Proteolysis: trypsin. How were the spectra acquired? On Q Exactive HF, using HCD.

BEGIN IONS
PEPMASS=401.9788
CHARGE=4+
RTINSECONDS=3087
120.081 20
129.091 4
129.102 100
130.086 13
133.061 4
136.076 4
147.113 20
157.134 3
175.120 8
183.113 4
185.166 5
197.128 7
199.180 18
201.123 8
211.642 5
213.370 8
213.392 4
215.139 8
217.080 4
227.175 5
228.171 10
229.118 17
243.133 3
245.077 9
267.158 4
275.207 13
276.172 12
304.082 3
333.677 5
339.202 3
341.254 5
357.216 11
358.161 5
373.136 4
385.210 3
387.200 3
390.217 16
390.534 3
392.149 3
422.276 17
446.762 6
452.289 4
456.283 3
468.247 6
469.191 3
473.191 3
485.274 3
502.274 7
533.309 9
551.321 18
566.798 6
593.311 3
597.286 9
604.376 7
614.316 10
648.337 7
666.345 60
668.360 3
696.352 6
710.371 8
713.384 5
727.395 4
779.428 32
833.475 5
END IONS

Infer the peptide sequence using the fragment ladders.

The neutral mass calculated from the precursor m/z 401.9788 and charge 4+ is 1603.886 Da.

We read the y series from the C-terminus, starting from water plus a proton (19.018):
y1 147.113: +128.095 = K
y2 275.207: +128.094 = K
y3 422.276: +147.069 = F
y4 551.321: +129.045 = E
y5 666.345: +115.024 = D
y6 779.428: +113.083 = L/I
Gap from the last y ion to MH+: 825.47 = an open gap

The b series is read from the N-terminus and starts from a proton (1.007):
b2 228.171: +227.164 = maybe K + V; order not shown
b3 341.254: +113.083 = L/I
b4 456.283: +115.029 = D
b6 713.384: +257.101 = maybe A + W, or E + Q; order not shown

b 713.384 plus y 779.428 differs from the neutral mass plus two protons by 113.09 = L/I

From these steps alone: <gap 227.164>LD<gap 257.101>LLDEFKK. Each L may be isoleucine.

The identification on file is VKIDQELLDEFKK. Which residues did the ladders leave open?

Gap 227.164 -> VK (227.163)
Gap 257.101 -> QE (257.101)
The whole peptide comes to 1603.882 Da, against 1603.886 measured.

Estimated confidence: almost certain
Marked peaks:
m/z 129.10: y1-H2O
m/z 666.35: y5
m/z 779.43: y6
m/z 147.11: y1
m/z 120.08: immonium F
m/z 199.18: LL-CO internal
m/z 551.32: y4
m/z 229.12: ID internal
m/z 422.28: y3
m/z 390.22: y6++
m/z 130.09: y1-NH3
m/z 275.21: y2
m/z 276.17: FK internal
m/z 357.22: KID internal
m/z 228.17: b2
m/z 245.08: DE internal
m/z 533.31: y4-H2O
m/z 215.14: EL-CO internal
m/z 201.12: ID-CO internal
m/z 502.27: y8-H2O++
m/z 648.34: y5-H2O
m/z 446.76: y7++
m/z 566.80: y9-NH3++
m/z 696.35: b6-NH3
m/z 358.16: LDE internal
m/z 211.64: y3++
m/z 341.25: b3
m/z 333.68: y5++
m/z 713.38: b6
m/z 227.18: LL internal
m/z 267.16: y4-H2O++
m/z 373.14: DQE internal
m/z 217.08: DE-CO internal
m/z 485.27: KIDQ internal
m/z 243.13: EL internal
m/z 456.28: b4